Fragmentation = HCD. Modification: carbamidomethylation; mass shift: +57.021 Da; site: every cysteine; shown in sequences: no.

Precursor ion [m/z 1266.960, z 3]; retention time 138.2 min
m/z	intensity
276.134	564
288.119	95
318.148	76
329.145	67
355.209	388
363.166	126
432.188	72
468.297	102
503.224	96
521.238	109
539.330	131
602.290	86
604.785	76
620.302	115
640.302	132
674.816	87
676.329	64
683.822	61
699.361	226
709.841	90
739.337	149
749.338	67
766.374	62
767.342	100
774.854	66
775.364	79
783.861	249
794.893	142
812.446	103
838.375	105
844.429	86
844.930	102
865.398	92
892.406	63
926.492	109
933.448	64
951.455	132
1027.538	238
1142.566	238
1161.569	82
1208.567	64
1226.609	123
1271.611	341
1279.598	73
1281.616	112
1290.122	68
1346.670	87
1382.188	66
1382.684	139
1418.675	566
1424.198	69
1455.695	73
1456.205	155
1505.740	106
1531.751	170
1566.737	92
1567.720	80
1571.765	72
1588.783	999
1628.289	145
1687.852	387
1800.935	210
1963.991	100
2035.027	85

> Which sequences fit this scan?
LRFQSSAVM[+15.9949]ALQEASEAYLVGLFEDTNLCAIHAK
Conf.: firm

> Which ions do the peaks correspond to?
1588.783 is y14; 1418.675 is y12; 276.134 is internal FQ; 355.209 is y3; 1687.852 is y15; 1271.611 is y11; 1027.538 is y9; 1142.566 is y10; 699.361 is y6; 1800.935 is y16; 1531.751 is y13; 1456.205 is y26(2+) 13C; 794.893 is y14(2+); 1382.684 is y25(2+) 13C; 539.330 is y5; 363.166 is internal FQS; 1281.616 is y23-NH3(2+); 926.492 is y8; 812.446 is y7; 844.930 is y15(2+) 13C; 468.297 is y4; 1963.991 is y17; 288.119 is internal EAS; 709.841 is y12(2+); 1346.670 is y24(2+); 844.429 is y15(2+); 2035.027 is y18; 1161.569 is y21(2+); 318.148 is internal AVM[+15.9949]; 1455.695 is y26(2+); 1571.765 is y14-NH3; 1290.122 is y23(2+); 329.145 is internal QEA; 1382.188 is y25(2+)